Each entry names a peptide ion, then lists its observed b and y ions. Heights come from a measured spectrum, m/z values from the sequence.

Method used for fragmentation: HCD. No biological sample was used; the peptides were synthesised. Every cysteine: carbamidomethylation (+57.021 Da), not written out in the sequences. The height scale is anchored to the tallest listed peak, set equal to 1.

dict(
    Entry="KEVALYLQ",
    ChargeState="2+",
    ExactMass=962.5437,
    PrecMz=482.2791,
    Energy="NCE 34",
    mz_values=np.array([147.076,704.398,260.160,541.334,817.482,357.213,258.145,428.250,423.224]),
    intensity_values=np.array([1.000,0.340,0.270,0.250,0.090,0.080,0.070,0.060,0.020]),
    assignment=["y1","b6","y2","b5","b7","b3","b2","b4","y3"]
)

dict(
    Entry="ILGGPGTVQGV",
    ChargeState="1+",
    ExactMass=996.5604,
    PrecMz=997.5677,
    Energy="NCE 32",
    mz_values=np.array([657.357,714.378,771.400,303.166,695.409,596.340,341.218,495.293,823.467,402.235,884.484,880.489,227.175,503.282,118.086]),
    intensity_values=np.array([1.000,0.330,0.300,0.220,0.220,0.200,0.110,0.110,0.100,0.080,0.070,0.050,0.040,0.030,0.020]),
    assignment=["y7","y8","y9","y3","b8","b7","b4","b6","b9","y4","y10","b10","b2","y5","y1"]
)

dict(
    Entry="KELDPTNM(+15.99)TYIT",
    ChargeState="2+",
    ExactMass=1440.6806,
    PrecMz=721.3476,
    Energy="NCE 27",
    mz_values=np.array([1209.546,486.256,605.276,1046.482,233.150,523.745,661.818,473.221,945.435,956.439,371.229,120.066,798.399,1322.630,684.356]),
    intensity_values=np.array([1.000,0.500,0.490,0.480,0.380,0.380,0.370,0.130,0.130,0.130,0.110,0.100,0.100,0.090,0.060]),
    assignment=["b10","b4","b10++","b9","y2","b9++","b11++","b8++","b8","y8","b3","y1","b7","b11","b6"]
)

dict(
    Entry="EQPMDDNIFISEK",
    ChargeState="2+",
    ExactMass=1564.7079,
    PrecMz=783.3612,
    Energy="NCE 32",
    mz_values=np.array([654.811,1308.614,363.187,1080.521,623.340,258.108,1211.561,476.271,147.113,850.467,965.494,276.155,736.424,355.161,943.383]),
    intensity_values=np.array([1.000,0.780,0.630,0.560,0.460,0.430,0.320,0.240,0.180,0.180,0.180,0.100,0.090,0.020,0.020]),
    assignment=["y11++","y11","y3","y9","y5","b2","y10","y4","y1","y7","y8","y2","y6","b3","b8"]
)

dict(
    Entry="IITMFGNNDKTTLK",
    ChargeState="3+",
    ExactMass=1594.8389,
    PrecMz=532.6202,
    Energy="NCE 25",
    mz_values=np.array([685.343,569.299,227.175,741.885,634.819,495.764,1137.590,990.521,147.113,328.223,590.387]),
    intensity_values=np.array([1.000,0.220,0.130,0.120,0.110,0.040,0.040,0.030,0.020,0.020,0.010]),
    assignment=["y12++","y10++","b2","y13++","y11++","y9++","y10","y9","y1","b3","y5"]
)

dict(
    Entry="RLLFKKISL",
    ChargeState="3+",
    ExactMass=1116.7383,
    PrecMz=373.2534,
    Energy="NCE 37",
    mz_values=np.array([270.192,383.277,658.440,132.102,530.345,219.134,460.313,786.535,450.313,588.408,393.771,332.218,368.242,493.829]),
    intensity_values=np.array([1.000,0.790,0.530,0.400,0.340,0.220,0.120,0.120,0.080,0.070,0.050,0.020,0.020,0.010]),
    assignment=["b2","b3","b5","y1","b4","y2","y4","b6","b7++","y5","b6++","y3","y6++","b8++"]
)

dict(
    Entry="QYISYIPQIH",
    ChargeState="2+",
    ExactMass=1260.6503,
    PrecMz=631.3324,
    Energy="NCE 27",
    mz_values=np.array([494.272,857.452,970.536,292.129,607.356,156.077,770.420,269.161,405.213,492.245,768.393]),
    intensity_values=np.array([1.000,0.540,0.330,0.270,0.190,0.180,0.140,0.110,0.110,0.030,0.030]),
    assignment=["y4","y7","y8","b2","y5","y1","y6","y2","b3","b4","b6"]
)

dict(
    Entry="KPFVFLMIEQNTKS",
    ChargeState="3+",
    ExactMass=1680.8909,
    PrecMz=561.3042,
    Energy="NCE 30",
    mz_values=np.array([732.444,863.485,706.337,819.421,619.360,577.294,449.235,950.461,472.292,976.569,234.145,106.050,410.214,335.193,373.223,475.734,1105.611,226.155,366.726,289.151,353.672,488.788,1233.670]),
    intensity_values=np.array([1.000,0.880,0.760,0.540,0.520,0.280,0.170,0.150,0.140,0.120,0.110,0.080,0.080,0.070,0.050,0.040,0.040,0.030,0.030,0.020,0.020,0.010,0.010]),
    assignment=["b6","b7","y6","y7","b5","y5","y4","y8","b4","b8","y2","y1","y7++","y3","b3","y8++","b9","b2","b6++","y5++","y6++","b8++","b10"]
)

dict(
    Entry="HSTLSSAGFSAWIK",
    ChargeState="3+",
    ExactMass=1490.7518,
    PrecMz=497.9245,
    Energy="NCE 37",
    mz_values=np.array([604.345,808.435,225.098,260.197,326.146,446.276,147.113,439.230,517.313,613.294,741.353,751.414,526.262,440.240,879.472,527.272,684.331]),
    intensity_values=np.array([1.000,0.660,0.620,0.480,0.480,0.420,0.400,0.390,0.330,0.290,0.220,0.210,0.180,0.090,0.080,0.020,0.020]),
    assignment=["y5","y7","b2","y2","b3","y3","y1","b4","y4","b6","b8","y6","b5","y8++","y8","y10++","b7"]
)

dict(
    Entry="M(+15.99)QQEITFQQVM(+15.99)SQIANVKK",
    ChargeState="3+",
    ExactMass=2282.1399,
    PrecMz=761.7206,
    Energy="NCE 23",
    mz_values=np.array([1004.530,276.101,819.438,940.501,875.980,404.160,646.286,768.914,533.202,1034.566]),
    intensity_values=np.array([1.000,0.714,0.714,0.714,0.428,0.286,0.286,0.286,0.143,0.143]),
    assignment=["y17++","b2","y14++","y16++","y15++","b3","b5","y13++","b4","y9"]
)